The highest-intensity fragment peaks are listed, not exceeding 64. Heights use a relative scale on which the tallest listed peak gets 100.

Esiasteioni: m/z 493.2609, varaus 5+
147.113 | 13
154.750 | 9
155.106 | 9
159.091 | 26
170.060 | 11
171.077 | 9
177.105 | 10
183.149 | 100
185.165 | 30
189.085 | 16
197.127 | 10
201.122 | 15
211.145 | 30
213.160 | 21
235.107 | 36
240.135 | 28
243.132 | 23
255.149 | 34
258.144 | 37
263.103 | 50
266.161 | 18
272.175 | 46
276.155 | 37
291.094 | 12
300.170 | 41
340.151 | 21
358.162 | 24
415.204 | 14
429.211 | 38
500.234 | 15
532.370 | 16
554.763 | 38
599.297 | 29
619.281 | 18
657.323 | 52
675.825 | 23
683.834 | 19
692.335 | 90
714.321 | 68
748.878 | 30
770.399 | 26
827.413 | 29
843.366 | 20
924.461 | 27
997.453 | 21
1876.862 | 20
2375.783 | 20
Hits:
- WLELDIVPIVMRPDDEHKEK | very likely
Precursor error: +0.2 ppm
Intensity explained: 38%
Cleavages seen: 9 of 19
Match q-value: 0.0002
Source protein: Trehalose phosphorylase (MMYC01_207158, A0A175W0C2)
Measured neutral mass: 2461.268 Da
Identified fragments: 147.113 (y1) | 159.091 (immonium W) | 258.144 (y2-18) | 272.175 (a2) | 276.155 (y2) | 300.170 (b2) | 340.151 (int(ELD-18)) | 358.162 (int(ELD)) | 429.211 (b3) | 657.323 (b5) | 692.335 (y11(2+)) | 748.878 (y12(2+)) | 770.399 (b6) | 997.453 (y8)

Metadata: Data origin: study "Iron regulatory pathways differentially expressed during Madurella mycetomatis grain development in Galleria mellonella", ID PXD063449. The material is from Madurella mycetomatis. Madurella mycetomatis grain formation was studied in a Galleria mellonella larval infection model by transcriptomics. The sample: strain: MM55; material: mycelia; treatment: iron limitation; time: 7 days; medium: iron-deplete yeast nitrogen base with glucose and glutamine, pH 6.5; extract: SDS lysate, FASP tryptic digest. Cleaved with trypsin. Run on Q Exactive, fragmented with HCD.